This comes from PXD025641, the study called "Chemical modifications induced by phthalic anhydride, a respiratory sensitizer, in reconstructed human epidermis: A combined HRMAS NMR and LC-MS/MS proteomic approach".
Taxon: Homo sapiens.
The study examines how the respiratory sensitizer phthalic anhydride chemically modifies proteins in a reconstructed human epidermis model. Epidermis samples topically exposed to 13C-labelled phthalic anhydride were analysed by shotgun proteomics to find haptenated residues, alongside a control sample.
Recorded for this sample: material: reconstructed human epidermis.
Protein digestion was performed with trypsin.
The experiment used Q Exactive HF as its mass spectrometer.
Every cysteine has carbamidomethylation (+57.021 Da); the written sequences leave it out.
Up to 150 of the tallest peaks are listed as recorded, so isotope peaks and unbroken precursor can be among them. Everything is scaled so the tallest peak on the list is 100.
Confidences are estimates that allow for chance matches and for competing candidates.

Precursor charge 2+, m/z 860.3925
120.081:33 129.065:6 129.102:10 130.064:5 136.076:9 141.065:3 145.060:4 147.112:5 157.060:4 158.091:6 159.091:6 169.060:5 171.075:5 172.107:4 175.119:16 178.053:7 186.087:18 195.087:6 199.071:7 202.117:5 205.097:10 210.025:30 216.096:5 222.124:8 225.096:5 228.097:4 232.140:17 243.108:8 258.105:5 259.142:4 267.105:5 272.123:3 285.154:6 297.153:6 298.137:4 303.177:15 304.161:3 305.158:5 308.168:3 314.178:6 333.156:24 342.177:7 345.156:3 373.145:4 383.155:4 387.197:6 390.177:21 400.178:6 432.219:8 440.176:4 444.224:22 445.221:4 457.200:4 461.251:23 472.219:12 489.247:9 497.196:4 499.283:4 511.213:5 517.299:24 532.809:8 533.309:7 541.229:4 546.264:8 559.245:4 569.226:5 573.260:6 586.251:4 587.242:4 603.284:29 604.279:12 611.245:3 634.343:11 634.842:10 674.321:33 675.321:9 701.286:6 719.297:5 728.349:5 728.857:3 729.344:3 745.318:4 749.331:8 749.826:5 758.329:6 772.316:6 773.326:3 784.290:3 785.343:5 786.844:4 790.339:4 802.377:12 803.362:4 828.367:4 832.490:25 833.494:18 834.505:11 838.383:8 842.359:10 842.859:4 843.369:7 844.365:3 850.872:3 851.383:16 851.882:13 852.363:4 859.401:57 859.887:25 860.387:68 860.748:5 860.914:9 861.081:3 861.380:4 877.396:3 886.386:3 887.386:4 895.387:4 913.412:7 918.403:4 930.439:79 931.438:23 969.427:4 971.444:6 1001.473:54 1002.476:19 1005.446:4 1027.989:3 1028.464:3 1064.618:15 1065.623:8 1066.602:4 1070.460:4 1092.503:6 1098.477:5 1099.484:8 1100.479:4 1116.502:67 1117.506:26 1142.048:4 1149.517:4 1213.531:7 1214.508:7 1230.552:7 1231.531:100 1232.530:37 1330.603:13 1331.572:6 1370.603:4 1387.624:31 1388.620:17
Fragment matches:
120.081 → F immonium
129.065 → int(AG)
158.091 → y1-NH3
175.119 → y1
186.087 → int(GQ)
205.097 → b2
232.140 → y2
243.108 → int(GQG)
272.123 → int(GVD)
285.154 → int(QGV)
303.177 → y3
305.158 → a3
333.156 → b3
342.177 → int(GQGV)
390.177 → b4
432.219 → y4
461.251 → a5
472.219 → b5-NH3
489.247 → b5
546.264 → y5
587.242 → b6-NH3
603.284 → y6
674.321 → y7
675.321 → y7 13C
701.286 → b7-H2O
719.297 → b7
749.331 → y16-H2O++
749.826 → y16-H2O++ 13C
790.339 → b8
802.377 → y8
851.383 → parent-H2O++
851.882 → parent-H2O++ 13C
860.387 → parent++
913.412 → y10-NH3
918.403 → b10
930.439 → y10
931.438 → y10 13C
1001.473 → y11
1002.476 → y11 13C
1099.484 → b12-H2O
1100.479 → b12-H2O 13C
1116.502 → y12
1117.506 → y12 13C
1214.508 → y13-NH3
1231.531 → y13
1232.530 → y13 13C
1330.603 → y14
1370.603 → y15-NH3
1387.624 → y15
1388.620 → y15 13C
Peptide matches:
- FGQGVDN[Deamidated]AAGQAGNEAGR, 99%
Modifications: deamidation on N7 | Elemental formula: C69H106N24O28 | Theoretical neutral mass: 1718.7608 Da | Mass error: +5.6 ppm | Cleavages seen: 15 of 17 | Protein match: Suprabasin (SBSN, Q6UWP8) | Observed mass: 1718.770 Da | Residues whose order the peaks leave open: F1-G2, A9-G10